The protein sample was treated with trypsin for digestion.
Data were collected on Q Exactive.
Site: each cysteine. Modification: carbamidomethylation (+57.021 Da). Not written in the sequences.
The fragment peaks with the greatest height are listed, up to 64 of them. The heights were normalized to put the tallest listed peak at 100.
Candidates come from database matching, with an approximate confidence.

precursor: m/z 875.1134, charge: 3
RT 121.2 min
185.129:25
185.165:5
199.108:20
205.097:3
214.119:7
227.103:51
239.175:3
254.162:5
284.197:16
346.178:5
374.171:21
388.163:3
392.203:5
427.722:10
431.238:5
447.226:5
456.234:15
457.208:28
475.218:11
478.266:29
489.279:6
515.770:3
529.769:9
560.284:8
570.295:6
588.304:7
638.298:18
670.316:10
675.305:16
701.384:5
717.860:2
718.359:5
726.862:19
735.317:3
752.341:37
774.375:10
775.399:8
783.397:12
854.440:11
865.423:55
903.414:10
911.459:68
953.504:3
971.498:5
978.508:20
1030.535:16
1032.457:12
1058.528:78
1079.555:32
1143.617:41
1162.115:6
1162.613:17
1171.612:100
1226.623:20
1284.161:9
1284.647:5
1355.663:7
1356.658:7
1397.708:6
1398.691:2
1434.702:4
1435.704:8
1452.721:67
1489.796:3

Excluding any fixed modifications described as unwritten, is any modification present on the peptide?
The answer is no.

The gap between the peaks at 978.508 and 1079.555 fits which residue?
The gap amounts to 101.047; the matching residue is threonine (T) at residue mass 101.048.

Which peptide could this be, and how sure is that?
RPEASELAGFLPEFTIINCPSFK
Certainty: confident, 99%

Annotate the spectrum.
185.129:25 [int. LA]
185.165:5 [none]
199.108:20 [int. PE-CO]
205.097:3 [int. GF]
214.119:7 [none]
227.103:51 [int. PE]
239.175:3 [none]
254.162:5 [b2]
284.197:16 [none]
346.178:5 [none]
374.171:21 [int. PEF]
388.163:3 [int. INC]
392.203:5 [b7 2+]
427.722:10 [b8 2+]
431.238:5 [none]
447.226:5 [b9-H2O 2+]
456.234:15 [b9 2+]
457.208:28 [none]
475.218:11 [int. PEFT]
478.266:29 [y4]
489.279:6 [none]
515.770:3 [none]
529.769:9 [b10 2+]
560.284:8 [none]
570.295:6 [none]
588.304:7 [int. PEFTI]
638.298:18 [y5]
670.316:10 [b6]
675.305:16 [none]
701.384:5 [int. PEFTII]
717.860:2 [y12-H2O 2+]
718.359:5 [none]
726.862:19 [y12 2+]
735.317:3 [y6-NH3]
752.341:37 [y6]
774.375:10 [none]
775.399:8 [none]
783.397:12 [b7]
854.440:11 [b8]
865.423:55 [y7]
903.414:10 [none]
911.459:68 [b9]
953.504:3 [none]
971.498:5 [none]
978.508:20 [y8]
1030.535:16 [a10]
1032.457:12 [none]
1058.528:78 [b10]
1079.555:32 [y9]
1143.617:41 [a11]
1162.115:6 [none]
1162.613:17 [none]
1171.612:100 [b11]
1226.623:20 [y10]
1284.161:9 [none]
1284.647:5 [none]
1355.663:7 [y11]
1356.658:7 [y11 M+1]
1397.708:6 [b13]
1398.691:2 [none]
1434.702:4 [y12-H2O]
1435.704:8 [y12-NH3]
1452.721:67 [y12]
1489.796:3 [none]

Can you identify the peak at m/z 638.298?
That peak, m/z 638.298, is y5: the last 5 residues (CPSFK), charge 1+.

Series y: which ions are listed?
y4, y5, y6, y7, y8, y9, y10, y11 and y12.